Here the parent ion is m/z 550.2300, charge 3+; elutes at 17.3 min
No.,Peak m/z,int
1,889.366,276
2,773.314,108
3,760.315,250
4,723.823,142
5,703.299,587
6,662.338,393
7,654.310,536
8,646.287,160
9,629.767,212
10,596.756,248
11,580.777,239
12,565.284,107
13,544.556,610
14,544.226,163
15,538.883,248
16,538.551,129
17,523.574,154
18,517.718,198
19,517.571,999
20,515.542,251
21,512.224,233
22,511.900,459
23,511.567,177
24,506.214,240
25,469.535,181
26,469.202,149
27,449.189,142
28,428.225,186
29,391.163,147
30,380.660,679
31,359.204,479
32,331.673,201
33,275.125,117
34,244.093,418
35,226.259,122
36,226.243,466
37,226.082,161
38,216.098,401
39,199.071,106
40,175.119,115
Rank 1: NEFSHHHPHS[+79.9663]PSR
Probability correct: 0.99
Mods: phosphorylation on S10
Formula: C67H94N25O23P
Calculated monoisotopic mass: 1647.6692 Da
Mass error: -0.6 ppm
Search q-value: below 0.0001
Source protein: (thale cress) hypothetical protein (At5g64850, A0A178UD07)
Location: 88-100
Peak annotations: parent-H3PO4(3+) = 517.571, y6(2+) = 380.660, parent-NH3(3+) = 544.556, y11(2+) = 703.299, y11-H3PO4(2+) = 654.310, y3 = 359.204, b2 = 244.093, a2 = 216.098, y6-H3PO4 = 662.338, b7 = 889.366, y6 = 760.315, b10-H3PO4(2+) = 596.756, y10-H3PO4(2+) = 580.777, y10(2+) = 629.767, y6-H3PO4(2+) = 331.673, y8(2+) = 517.718, y4-H3PO4 = 428.225, y11(3+)+i = 469.535, parent-H2O(3+) = 544.226, b2-H2O = 226.082, y11(3+) = 469.202, b3 = 391.163, y7(2+) = 449.189, int(HH) = 275.125, y1 = 175.119, y5-H3PO4 = 565.284

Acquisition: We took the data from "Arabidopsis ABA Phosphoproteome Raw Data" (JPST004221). The sample was sourced from Arabidopsis thaliana. Experimental condition: strain: Col-0; genotype: wild type; material: root; treatment: abscisic acid (ABA); dose: 50 µM; time: 0 min; extract: phosphopeptide enrichment (HAMMOC). Digestion: trypsin. Mass spectrometer: Q Exactive. Fragmentation method: HCD.